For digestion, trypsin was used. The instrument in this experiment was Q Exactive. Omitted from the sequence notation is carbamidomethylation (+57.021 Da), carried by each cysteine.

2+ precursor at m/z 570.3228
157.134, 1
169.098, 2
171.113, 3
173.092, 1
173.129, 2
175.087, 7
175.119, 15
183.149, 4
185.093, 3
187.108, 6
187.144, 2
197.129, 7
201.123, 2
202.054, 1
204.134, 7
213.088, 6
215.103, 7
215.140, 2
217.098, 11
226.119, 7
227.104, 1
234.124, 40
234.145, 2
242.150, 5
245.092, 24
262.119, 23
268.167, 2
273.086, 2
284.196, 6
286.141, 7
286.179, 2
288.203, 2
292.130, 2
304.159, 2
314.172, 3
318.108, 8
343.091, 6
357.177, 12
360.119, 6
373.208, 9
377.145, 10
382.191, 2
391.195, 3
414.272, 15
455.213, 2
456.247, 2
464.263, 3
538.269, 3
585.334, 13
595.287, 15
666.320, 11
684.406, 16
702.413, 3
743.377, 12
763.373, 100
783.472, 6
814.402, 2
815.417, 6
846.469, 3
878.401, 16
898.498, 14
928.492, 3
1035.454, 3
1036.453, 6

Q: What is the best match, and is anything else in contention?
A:
1. AAVDVVGNPLGK, high, 99%

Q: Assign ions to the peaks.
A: 204.134 y_2; 414.272 y_4; 585.334 y_6; 684.406 y_7; 783.472 y_8; 898.498 y_9; 242.150 b_3; 357.177 b_4; 456.247 b_5; 187.108 y_2-NH3

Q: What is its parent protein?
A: ADP,ATP carrier protein (NTT1, B8C9I0, Thalassiosira pseudonana), residues 498 to 509 (other genes whose proteins hold it: 1).